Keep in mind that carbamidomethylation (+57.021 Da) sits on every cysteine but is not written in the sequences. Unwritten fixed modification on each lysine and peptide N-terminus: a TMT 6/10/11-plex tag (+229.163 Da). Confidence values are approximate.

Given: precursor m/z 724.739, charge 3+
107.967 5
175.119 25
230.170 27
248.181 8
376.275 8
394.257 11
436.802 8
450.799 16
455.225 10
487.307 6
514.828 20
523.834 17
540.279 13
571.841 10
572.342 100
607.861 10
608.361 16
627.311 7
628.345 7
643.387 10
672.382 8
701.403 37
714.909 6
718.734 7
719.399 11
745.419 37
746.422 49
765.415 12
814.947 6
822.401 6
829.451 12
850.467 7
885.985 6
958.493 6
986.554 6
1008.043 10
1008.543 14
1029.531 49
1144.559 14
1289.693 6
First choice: EKALQN[+0.9840]AEGEVAALNR (near certain, 98%)
PTMs: deamidation on N6 | Formula: C87[13C]8H160N24[15N]2O31 | Share of listed intensity explained: 54% | Backbone bonds with an ion: 11 of 15 | Measured neutral mass: 2171.195 Da | Order taken from the database: E1-A3, G9-E10, L14-N15
Fragment assignments: 572.34 b6^2, 1029.53 y10, 230.17 whole tag, 175.12 y1, 514.83 b5^2, 450.80 b4^2, 1144.56 y11, 829.45 y8, 765.42 b10^2, 394.26 b3^2, 643.39 y6, 607.86 b7^2, 672.38 b8^2, 850.47 b12^2, 718.73 p-18^3, 958.49 y9, 814.95 b11^2, 885.99 b13^2

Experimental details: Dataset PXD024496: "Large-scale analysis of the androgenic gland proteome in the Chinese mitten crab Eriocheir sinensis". Sample origin: Eriocheir sinensis. The sample: material: androgenic gland. For digestion, trypsin was used. Spectra were acquired by HCD fragmentation; the instrument was Q Exactive HF.